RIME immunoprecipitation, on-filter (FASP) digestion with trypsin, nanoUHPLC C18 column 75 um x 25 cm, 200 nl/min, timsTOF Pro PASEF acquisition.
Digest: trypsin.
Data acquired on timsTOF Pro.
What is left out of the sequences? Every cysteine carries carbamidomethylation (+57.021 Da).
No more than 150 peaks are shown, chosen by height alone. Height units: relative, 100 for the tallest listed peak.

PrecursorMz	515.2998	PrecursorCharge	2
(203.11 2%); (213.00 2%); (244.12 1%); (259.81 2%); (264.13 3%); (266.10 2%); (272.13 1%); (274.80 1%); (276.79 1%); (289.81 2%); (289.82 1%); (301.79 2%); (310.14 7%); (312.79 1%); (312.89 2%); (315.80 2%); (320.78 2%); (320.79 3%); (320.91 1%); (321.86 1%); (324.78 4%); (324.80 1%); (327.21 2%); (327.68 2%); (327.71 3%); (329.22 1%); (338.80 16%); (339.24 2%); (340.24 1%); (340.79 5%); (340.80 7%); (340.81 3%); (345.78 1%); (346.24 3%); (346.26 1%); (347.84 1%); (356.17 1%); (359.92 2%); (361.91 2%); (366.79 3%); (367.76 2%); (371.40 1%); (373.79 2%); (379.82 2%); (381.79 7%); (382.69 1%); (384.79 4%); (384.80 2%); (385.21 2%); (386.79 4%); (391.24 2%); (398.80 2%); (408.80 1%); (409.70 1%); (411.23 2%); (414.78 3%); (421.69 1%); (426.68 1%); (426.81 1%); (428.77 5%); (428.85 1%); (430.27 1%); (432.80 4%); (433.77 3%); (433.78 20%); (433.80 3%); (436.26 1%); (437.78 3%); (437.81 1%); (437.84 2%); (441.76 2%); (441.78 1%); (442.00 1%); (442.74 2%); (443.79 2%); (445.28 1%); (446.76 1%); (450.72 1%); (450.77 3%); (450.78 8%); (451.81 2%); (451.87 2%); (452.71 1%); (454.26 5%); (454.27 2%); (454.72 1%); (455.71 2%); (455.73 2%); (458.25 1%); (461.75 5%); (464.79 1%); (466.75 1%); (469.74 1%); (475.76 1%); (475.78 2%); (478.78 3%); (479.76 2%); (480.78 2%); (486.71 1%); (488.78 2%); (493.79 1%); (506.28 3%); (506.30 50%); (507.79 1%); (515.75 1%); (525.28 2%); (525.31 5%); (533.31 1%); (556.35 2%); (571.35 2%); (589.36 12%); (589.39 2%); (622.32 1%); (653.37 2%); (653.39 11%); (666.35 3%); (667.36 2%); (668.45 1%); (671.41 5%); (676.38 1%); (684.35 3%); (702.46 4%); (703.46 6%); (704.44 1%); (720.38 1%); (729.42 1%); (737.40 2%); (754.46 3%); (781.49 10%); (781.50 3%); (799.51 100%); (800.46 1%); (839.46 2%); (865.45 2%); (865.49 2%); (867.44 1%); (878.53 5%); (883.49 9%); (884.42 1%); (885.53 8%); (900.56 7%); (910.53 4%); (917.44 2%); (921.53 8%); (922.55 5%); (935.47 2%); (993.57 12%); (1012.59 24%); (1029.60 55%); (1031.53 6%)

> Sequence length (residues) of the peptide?
9 residues.

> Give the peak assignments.
346.24 y3
589.36 y5
702.46 y6
799.51 y7
900.56 y8
450.78 y8²⁺
684.35 b6
883.49 b8
329.22 y3-NH3
571.35 y5-H2O
781.49 y7-H2O
441.78 y8-H2O²⁺
310.14 b3-H2O
666.35 b6-H2O
737.40 b7-H2O
865.49 b8-H2O
506.30 p-H2O²⁺
1029.60 p

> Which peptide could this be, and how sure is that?
ETPLKDAKK
Confidence in the match: almost certain, 99%

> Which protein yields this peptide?
Microtubule-associated protein 1B (Map1b, P14873), residues 701 to 709.

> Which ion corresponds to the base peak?
At m/z 799.51: y7, corresponding to the last 7 residues (PLKDAKK), charge 1+.

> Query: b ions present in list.
b6 and b8.